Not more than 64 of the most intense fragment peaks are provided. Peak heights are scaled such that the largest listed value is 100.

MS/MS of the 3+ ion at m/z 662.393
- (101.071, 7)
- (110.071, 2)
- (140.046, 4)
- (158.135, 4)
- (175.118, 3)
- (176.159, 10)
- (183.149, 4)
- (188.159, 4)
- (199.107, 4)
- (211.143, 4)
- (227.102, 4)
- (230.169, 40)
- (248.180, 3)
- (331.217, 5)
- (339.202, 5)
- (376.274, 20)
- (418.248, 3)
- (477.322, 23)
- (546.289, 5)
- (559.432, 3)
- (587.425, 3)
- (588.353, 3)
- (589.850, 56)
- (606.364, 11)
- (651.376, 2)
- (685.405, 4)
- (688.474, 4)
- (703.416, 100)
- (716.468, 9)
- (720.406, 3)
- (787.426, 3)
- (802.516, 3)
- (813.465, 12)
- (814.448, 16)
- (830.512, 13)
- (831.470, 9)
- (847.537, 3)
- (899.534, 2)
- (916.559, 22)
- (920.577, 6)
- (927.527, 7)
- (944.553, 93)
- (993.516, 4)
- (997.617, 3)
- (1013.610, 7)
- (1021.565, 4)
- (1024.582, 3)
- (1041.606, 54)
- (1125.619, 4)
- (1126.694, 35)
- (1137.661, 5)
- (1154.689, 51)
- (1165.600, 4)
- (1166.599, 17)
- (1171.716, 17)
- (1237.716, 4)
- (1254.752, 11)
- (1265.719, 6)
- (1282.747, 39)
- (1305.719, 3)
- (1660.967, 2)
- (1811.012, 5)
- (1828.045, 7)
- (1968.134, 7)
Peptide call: (+229.16)-K(+229.16)ENNPLQPETK(+229.16) (confidence 99%)
Mods: a TMT 6/10/11-plex tag on the N-terminus, a TMT 6/10/11-plex tag on K1 and a TMT 6/10/11-plex tag on K11 | Share of listed intensity explained: 76% | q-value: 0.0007 | Neutral mass: 1984.157 Da | Residues whose order the peaks leave open: none
Annotated peaks: immonium Q at 101.071; int PL-CO at 183.149; int PE-CO at 199.107; int PL at 211.143; int PE at 227.102; tag ion at 230.169; int PLQ at 339.202; y1 at 376.274; y2 at 477.322; a1 at 559.432; b1 at 587.425; y3-H2O at 588.353; y3 at 606.364; y4-H2O at 685.405; a2 at 688.474; y4 at 703.416; b2 at 716.468; a3 at 802.516; y5-H2O at 813.465; y5-NH3 at 814.448; b3 at 830.512; y5 at 831.470; a4 at 916.559; b4-NH3 at 927.527; b4 at 944.553; a5 at 1013.610; b5-NH3 at 1024.582; b5 at 1041.606; a6 at 1126.694; b6-NH3 at 1137.661; b6 at 1154.689; a7 at 1254.752; b7-NH3 at 1265.719; b7 at 1282.747

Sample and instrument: The origin of the sample is Nematostella vectensis. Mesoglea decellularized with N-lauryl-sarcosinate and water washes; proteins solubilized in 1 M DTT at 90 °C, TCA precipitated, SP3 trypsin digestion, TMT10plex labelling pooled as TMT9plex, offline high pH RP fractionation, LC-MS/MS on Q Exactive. Sample conditions: material: decellularized mesoglea (extracellular matrix). Digest: trypsin. Run on Q Exactive.